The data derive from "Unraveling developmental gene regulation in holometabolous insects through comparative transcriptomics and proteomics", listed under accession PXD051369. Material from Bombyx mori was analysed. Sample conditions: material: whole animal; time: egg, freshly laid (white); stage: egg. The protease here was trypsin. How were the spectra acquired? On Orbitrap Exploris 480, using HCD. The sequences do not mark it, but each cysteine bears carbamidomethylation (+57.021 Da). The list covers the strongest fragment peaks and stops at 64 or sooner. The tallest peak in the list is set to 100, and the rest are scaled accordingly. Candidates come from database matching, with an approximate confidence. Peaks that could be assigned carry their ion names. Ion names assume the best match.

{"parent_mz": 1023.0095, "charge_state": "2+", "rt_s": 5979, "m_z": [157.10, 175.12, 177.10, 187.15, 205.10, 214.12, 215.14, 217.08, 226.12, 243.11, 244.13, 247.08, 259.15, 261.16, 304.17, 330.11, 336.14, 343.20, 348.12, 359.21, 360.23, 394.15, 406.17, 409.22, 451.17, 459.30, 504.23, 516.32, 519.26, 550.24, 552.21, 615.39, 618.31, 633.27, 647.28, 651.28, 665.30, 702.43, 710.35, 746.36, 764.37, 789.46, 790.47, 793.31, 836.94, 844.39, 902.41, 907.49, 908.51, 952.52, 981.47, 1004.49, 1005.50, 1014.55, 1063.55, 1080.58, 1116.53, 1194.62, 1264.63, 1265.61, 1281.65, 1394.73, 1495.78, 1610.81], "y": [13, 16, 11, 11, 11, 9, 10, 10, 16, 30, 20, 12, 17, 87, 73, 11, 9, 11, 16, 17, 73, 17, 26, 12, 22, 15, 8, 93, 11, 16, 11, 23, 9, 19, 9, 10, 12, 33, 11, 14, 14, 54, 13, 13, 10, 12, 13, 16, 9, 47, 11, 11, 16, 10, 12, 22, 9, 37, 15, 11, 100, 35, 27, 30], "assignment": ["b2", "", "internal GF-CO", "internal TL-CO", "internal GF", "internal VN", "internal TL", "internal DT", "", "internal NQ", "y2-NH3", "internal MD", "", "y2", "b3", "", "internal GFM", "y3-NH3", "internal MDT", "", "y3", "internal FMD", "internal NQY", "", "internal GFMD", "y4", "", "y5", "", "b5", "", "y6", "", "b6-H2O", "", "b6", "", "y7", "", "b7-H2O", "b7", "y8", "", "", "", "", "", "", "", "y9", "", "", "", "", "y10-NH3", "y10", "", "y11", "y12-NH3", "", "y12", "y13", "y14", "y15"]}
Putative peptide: VGFMDTLSNQYSSVGVVNK
ID confidence: 99%
Modified residues: none
Chemical formula: C89H141N23O30S
Intensity explained: 77%
Bonds covered: 16 of 18
Measured neutral mass: 2044.004 Da
Residues whose order the peaks leave open: V1-G2, N18-K19